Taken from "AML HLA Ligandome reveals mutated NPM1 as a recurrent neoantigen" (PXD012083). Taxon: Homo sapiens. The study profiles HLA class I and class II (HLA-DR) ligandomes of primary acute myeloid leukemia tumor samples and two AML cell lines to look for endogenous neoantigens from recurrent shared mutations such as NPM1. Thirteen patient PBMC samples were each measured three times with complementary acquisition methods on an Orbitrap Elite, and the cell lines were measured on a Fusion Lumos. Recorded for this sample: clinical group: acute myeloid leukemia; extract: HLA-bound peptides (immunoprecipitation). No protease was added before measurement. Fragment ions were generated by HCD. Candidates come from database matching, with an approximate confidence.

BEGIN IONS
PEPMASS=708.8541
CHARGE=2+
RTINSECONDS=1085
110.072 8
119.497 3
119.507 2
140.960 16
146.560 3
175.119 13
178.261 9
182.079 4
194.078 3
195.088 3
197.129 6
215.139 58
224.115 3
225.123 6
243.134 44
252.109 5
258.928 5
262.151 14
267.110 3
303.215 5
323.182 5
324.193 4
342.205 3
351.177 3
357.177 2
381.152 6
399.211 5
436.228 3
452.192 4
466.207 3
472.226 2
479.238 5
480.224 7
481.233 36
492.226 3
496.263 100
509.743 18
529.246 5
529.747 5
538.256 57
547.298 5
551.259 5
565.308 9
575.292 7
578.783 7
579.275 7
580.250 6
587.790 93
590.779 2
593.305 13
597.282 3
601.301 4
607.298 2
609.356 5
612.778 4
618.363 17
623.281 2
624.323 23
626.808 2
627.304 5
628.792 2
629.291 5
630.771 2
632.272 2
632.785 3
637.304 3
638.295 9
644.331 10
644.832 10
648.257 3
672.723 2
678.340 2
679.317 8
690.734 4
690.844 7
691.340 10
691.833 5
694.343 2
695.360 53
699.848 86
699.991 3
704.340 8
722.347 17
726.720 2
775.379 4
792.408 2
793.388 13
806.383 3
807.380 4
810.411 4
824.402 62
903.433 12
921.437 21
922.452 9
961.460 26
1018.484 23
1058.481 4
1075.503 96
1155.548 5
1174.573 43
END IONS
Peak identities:
175.119	y1
262.151	y2
399.211	y3
496.263	y4
624.323	y5
695.360	y6
824.402	y7
961.460	y8
481.233	y8^2
1075.503	y10
538.256	y10^2
1174.573	y11
587.790	y11^2
644.331	y12^2
243.134	b2
342.205	b3
593.305	b6
722.347	b7
793.388	b8
921.437	b9
1155.548	b11
479.238	y4-NH3
607.298	y5-NH3
807.380	y7-NH3
472.226	y8-H2O^2
1058.481	y10-NH3
529.246	y10-H2O^2
529.747	y10-NH3^2
578.783	y11-H2O^2
579.275	y11-NH3^2
225.123	b2-H2O
324.193	b3-H2O
575.292	b6-H2O
704.340	b7-H2O
775.379	b8-H2O
903.433	b9-H2O
215.139	a2
565.308	a6
699.848	prec-H2O^2
195.088	GH internal
252.109	GGH internal
267.110	HE internal
351.177	VGGH internal
381.152	GGHE internal
466.207	HEAQ internal
110.072	imm(H)
644.832	y12^2 isotope
Sequences that fit:
* EIVGGHEAQPHSR, probability 0.99
Mods: none
Calculated mass: 1415.6906 Da
Backbone bonds with an ion: 11 of 12
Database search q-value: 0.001
Neutral mass: 1415.694 Da